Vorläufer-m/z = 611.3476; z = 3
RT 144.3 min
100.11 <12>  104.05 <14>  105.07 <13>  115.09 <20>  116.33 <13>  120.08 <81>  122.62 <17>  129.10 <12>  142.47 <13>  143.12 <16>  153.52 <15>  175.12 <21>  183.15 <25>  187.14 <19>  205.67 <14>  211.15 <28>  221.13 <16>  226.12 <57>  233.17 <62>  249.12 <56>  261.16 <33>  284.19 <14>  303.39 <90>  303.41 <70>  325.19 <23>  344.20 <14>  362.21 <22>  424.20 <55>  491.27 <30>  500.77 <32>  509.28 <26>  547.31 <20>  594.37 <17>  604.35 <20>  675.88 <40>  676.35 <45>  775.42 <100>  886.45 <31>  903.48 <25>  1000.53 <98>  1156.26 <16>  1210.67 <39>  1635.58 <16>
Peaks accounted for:
775.42,y6
1000.53,y8
120.08,imm F
233.17,a2
226.12,int. PQ
249.12,int. FT
676.35,y5
1210.67,y10
261.16,b2
500.77,y8 2+
886.45,y7-NH3
491.27,b4-H2O
211.15,int. IP
509.28,b4
903.48,y7
183.15,int. IP-CO
325.19,int. PQV
362.21,b3
175.12,y1
547.31,y4
604.35,b5-H2O
221.13,int. FT-CO
344.20,b3-H2O
104.05,imm M
Top candidate: LFTFIPLPQVEQLMR
Estimated probability: 0.99
Modifications: none
Monoisotopic mass: 1831.0066 Da
Error: +7.8 ppm
Explained intensity: 66%
Backbone bonds with an ion: 10 of 14
Source protein: Tyrosine--tRNA ligase, mitochondrial (TyrRS-m, Q9W107)
Position in protein: 309-323

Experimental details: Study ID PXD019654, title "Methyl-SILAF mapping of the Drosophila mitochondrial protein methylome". Sample origin: Drosophila melanogaster. The peptides come from proteins digested with trypsin. Fragment ions were generated by HCD.